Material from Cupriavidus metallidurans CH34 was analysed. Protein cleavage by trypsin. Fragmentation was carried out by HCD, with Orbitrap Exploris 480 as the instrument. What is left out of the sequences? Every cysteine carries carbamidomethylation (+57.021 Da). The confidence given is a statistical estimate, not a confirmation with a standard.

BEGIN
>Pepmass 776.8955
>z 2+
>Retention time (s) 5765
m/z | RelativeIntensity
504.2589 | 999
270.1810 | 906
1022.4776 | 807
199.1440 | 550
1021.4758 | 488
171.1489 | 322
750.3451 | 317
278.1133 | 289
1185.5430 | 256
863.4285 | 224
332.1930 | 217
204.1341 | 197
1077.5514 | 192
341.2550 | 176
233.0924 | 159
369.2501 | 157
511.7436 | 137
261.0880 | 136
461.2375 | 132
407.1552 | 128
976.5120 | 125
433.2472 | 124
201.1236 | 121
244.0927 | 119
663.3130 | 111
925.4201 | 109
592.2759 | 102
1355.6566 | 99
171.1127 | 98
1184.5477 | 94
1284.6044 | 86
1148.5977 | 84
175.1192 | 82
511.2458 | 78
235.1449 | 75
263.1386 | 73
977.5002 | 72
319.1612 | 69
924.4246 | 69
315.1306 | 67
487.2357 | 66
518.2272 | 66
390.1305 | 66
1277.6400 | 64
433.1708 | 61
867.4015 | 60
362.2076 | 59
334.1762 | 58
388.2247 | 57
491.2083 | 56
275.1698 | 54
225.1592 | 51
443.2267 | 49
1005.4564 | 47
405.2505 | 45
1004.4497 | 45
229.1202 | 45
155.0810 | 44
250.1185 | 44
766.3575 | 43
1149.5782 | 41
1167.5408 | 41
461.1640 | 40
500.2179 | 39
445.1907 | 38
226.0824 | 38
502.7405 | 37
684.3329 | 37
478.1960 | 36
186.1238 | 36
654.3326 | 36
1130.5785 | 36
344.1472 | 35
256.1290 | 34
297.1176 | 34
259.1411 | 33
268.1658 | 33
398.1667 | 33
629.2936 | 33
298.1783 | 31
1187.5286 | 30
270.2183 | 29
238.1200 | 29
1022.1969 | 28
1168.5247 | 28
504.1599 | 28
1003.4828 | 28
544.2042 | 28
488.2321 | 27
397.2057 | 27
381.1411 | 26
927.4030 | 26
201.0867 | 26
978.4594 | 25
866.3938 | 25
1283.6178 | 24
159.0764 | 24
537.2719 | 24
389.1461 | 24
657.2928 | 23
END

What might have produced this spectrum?
#1 VVAVYPGTFDPMTR 0.99

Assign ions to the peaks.
504.2589 [y4]; 270.1810 [b3]; 199.1440 [b2]; 1021.4758 [y9]; 171.1489 [a2]; 341.2550 [a4]; 369.2501 [b4]; 433.2472 [VAVY internal]; 1184.5477 [y10]; 175.1192 [y1]; 511.2458 [y9^2]; 924.4246 [y8]; 487.2357 [y4-NH3]; 518.2272 [PGTFD internal]; 1277.6400 [b12]; 867.4015 [y7]; 334.1762 [AVY internal]; 1005.4564 [y9-NH3 13C]; 1004.4497 [y9-NH3]; 766.3575 [y6]; 256.1290 [PGT internal]; 259.1411 [y2-NH3]; 238.1200 [PGT-H2O internal]; 1003.4828 [y9-H2O]; 1283.6178 [y11]

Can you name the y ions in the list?
y1, y4, y6, y7, y8, y9, y10 and y11.